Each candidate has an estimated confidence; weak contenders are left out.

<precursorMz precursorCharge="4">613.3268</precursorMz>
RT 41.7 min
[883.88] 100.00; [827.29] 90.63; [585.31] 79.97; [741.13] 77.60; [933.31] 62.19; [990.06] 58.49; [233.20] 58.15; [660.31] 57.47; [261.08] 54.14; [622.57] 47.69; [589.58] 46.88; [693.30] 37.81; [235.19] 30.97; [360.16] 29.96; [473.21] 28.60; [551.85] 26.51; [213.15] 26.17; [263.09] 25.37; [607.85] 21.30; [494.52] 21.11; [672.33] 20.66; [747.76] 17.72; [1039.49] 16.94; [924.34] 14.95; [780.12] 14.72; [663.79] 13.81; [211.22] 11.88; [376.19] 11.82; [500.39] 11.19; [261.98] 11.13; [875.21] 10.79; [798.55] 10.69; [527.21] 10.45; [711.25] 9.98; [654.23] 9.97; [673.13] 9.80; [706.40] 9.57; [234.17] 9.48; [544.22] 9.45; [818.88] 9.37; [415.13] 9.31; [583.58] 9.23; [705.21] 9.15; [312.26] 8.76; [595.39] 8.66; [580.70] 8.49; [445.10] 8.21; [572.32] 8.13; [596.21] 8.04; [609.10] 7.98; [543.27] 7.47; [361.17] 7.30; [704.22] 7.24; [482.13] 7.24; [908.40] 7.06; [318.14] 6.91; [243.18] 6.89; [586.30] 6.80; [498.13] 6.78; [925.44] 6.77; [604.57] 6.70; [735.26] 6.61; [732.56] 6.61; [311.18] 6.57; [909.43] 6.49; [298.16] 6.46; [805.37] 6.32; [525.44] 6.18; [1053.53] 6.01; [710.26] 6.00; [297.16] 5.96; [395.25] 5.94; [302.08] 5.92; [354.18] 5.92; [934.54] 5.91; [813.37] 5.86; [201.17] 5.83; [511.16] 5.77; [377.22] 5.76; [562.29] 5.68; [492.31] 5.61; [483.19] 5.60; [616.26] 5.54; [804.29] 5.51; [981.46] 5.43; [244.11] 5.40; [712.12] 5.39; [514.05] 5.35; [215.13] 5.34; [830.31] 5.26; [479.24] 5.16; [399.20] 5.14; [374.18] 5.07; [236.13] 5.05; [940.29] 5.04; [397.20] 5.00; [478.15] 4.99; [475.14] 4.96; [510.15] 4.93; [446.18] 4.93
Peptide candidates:
#1 IPYVLVLGDHEEQENAVNVRR - secure, 99%
Modifications: none
Bond coverage: 10 of 20
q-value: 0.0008
From protein: Threonine--tRNA ligase 2 (thrZ, P18256)
Protein's organism: Bacillus subtilis
Precursor neutral mass: 2449.278 Da
Stretches of unproven order: I1-P2, G8-D9, E12-V17, N18-R21
Explained peaks: y15++ = 883.88, y14++ = 827.29, y12++ = 741.13, y16++ = 933.31, y17+++ = 660.31, y16+++ = 622.57, y15+++ = 589.58, y18+++ = 693.30, b4 = 473.21, y14+++ = 551.85, y10++ = 607.85, y12+++ = 494.52, y11++ = 672.33, b13++ or y19+++ = 747.76, y18++ = 1039.49, b2 = 211.22, b7 or y13++ = 798.55, y4 = 544.22, b3 = 374.18

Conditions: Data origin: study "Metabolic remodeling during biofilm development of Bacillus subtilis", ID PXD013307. Organism of origin: Bacillus subtilis subsp. subtilis NCIB 3610 = ATCC 6051 = DSM 10. The sample: strain: NCIB 3610; material: pellicle biofilm cells; time: 32 h. Cleaved with trypsin. The spectra were recorded with HCD fragmentation. Fragment tolerance: 0.5 m/z.